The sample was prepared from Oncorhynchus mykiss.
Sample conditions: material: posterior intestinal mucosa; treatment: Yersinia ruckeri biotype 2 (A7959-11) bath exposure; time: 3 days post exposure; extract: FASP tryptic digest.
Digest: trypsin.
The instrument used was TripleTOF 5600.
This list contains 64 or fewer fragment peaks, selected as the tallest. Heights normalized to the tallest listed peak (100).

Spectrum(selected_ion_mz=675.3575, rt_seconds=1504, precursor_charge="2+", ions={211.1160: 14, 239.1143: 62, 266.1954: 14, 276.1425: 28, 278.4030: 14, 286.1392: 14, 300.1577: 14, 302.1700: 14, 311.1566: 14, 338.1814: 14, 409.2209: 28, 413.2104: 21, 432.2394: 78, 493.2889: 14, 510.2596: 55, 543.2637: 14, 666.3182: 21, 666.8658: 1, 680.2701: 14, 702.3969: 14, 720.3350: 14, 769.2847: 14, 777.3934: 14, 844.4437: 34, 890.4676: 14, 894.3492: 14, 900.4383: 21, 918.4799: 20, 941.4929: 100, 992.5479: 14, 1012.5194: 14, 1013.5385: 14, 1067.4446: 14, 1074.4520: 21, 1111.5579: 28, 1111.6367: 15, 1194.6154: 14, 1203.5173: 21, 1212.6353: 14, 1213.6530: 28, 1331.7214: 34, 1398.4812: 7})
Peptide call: HTVAPPVSEPSTK (99%)
Molecular formula: C59H96N16O20
Calculated mass: 1348.6987 Da
Error: +1.3 ppm
Explained intensity: 52%
Cleavages seen: 8 of 12
Precursor neutral mass: 1348.700 Da
Order taken from the database: S8-E9, P10-K13
Peak labels: a(2) = 211.1160, b(2) = 239.1143, internal PST = 286.1392, b(6)²⁺ = 302.1700, b(3) = 338.1814, b(4) = 409.2209, y(4) = 432.2394, internal PPVSE = 510.2596, b(7) = 702.3969, y(8) = 844.4437, b(9) = 918.4799, y(9) = 941.4929, y(10) = 1012.5194, y(12)-H2O = 1194.6154, y(12) = 1212.6353